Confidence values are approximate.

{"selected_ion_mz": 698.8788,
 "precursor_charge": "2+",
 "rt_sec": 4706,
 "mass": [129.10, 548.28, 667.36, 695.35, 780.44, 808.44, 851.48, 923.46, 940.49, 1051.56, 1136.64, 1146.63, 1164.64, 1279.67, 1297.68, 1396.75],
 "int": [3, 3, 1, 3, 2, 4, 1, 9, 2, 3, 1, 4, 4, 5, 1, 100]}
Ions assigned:
548.28	b4
667.36	a5
695.35	b5
780.44	a6
808.44	b6
923.46	b7
1051.56	b8
1136.64	a9
1146.63	b9-H2O
1164.64	b9
1279.67	b10
1396.75	precursor
Plausible peptides:
- RVYEFLDKLDV (very high)
Mods: none; Calculated monoisotopic mass: 1395.7398 Da; Precursor mass error: +2.3 ppm; Matched intensity: 95%; Bonds covered: 7 of 10; From protein: 26S proteasome non-ATPase regulatory subunit 3 (PSMD3, O43242); Precursor neutral mass: 1395.743 Da; Residues whose order the peaks leave open: R1-E4

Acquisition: Sample source (organism): Homo sapiens. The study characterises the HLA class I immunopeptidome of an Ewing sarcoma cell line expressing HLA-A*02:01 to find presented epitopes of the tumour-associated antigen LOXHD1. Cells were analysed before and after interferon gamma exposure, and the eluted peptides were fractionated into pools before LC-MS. HLA-I complexes from SK-N-MC/HLA-A*02:01 cells were immunoprecipitated (bb7.2 then w6/32) and acid-eluted. Peptides were fractionated on monolithic C18 RP-HPLC into pools, then analysed label-free on an Orbitrap Fusion. Experimental condition: run type: fraction series; strain: SK-N-MC expressing HLA-A*02:01; material: cells; health: Ewing sarcoma; treatment: untreated; extract: HLA class I peptides (bb7.2 immunoprecipitation); fraction: 1. Protease treatment was omitted before the peptides were measured. Tandem mass spectra were obtained on Orbitrap Fusion.